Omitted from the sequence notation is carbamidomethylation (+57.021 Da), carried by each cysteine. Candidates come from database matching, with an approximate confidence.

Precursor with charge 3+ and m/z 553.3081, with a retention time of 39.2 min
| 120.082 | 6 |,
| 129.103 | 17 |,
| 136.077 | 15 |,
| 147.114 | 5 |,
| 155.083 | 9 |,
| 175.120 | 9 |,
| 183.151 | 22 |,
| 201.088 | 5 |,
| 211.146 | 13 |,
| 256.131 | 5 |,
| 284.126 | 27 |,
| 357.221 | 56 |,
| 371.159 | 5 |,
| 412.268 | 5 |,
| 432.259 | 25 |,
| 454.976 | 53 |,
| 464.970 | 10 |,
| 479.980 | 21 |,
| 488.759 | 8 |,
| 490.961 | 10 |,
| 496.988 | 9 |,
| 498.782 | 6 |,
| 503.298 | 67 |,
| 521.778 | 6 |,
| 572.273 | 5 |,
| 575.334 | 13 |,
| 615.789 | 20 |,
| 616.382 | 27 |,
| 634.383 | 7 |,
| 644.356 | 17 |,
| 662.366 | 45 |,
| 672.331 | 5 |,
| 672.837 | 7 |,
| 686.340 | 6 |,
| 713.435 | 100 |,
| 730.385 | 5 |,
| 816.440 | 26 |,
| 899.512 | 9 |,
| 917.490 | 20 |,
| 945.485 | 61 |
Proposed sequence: GRVVYSPGEPLAGTVR
Match confidence: high, 99%
PTMs: none
Molecular formula: C73H120N22O22
Calculated monoisotopic mass: 1656.8948 Da
Mass error: +4.6 ppm
Protein match: Arrestin domain-containing protein 1 (ARRDC1, Q8N5I2)
Residues: 14-29
Organism: Homo sapiens
Observed mass: 1656.902 Da
Order not fixed by the main ion series: G1-V4, P7-G8, G13-V15
Matched peaks:
175.120,y1 +R
432.259,y4 +GTV
503.298,y5 +A
616.382,y6 +L
713.435,y7 +P
357.221,y7++
498.782,y10++ +PGE
412.268,b4
575.334,b5 +Y
662.366,b6 +S
816.440,b8 +PG
945.485,b9 +E
521.778,b10++ +P
644.356,b6-H2O
917.490,a9
155.083,internal PG
183.151,internal PL-CO
211.146,internal PL
284.126,internal PGE
371.159,internal SPGE
136.077,imm Y

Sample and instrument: Sample: Homo sapiens. Acquired with HCD fragmentation.